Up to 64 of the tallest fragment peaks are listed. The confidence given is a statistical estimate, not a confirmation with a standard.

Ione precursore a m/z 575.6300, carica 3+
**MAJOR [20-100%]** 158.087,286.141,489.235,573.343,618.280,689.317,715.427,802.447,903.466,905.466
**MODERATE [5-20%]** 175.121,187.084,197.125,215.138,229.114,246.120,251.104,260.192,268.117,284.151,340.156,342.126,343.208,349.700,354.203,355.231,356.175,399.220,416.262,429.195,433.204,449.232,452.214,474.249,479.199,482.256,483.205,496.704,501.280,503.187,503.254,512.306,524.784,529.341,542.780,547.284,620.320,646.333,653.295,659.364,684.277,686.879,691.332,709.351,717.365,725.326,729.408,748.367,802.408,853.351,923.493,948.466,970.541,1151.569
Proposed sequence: LGDLLFYTIAEGQER, 99%
Modified residues: none
Formula: C78H121N19O25
Error: -5.8 ppm
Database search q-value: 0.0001
Stretches of unproven order: L1-D3, G12-E14
Explained peaks:
  175.121 y1
  286.141 b3
  399.220 b4
  489.235 y4
  512.306 b5
  618.280 y5
  659.364 b6
  689.317 y6
  802.408 y7
  903.466 y8
  905.466 b8-H2O
  923.493 b8

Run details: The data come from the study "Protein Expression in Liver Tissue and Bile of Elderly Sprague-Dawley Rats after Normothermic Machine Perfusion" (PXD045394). Sample: Rattus norvegicus. The sample: strain: Sprague-Dawley; material: liver tissue. The peptides come from proteins digested with trypsin. Instrument: impact II.